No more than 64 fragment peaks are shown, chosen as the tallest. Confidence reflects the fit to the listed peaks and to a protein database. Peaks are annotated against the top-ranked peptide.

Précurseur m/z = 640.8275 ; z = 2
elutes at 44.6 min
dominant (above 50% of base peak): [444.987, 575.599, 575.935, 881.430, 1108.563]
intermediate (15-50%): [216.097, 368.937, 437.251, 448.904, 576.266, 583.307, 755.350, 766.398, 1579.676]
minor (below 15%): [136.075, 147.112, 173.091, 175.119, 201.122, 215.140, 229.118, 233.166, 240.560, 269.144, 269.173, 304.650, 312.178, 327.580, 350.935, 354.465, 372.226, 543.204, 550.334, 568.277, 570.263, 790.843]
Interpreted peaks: imm. Y 136.08, b(2) 173.09, y(1) 175.12, internal-TGG 216.10, y(3) 437.25, y(4) 550.33, y(6) 766.40, y(7) 881.43, y(10) 1108.56
Peptide: ATGGLDSEIYVR (prob. 0.99)
Mods: none; Chemical formula: C55H89N15O20; Mass error: -0.3 ppm; Explained intensity: 38%; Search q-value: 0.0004; Source protein: Uncharacterized protein (GSPATT00003475001, A0E5P6); Organism: Paramecium tetraurelia; Order not fixed by the main ion series: A1-T2, G3-L5, S7-E8, Y10-V11

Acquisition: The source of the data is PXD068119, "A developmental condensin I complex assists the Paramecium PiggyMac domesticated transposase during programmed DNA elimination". The sample comes from Paramecium tetraurelia. Proteins were digested with trypsin. Measured on timsTOF Pro 2.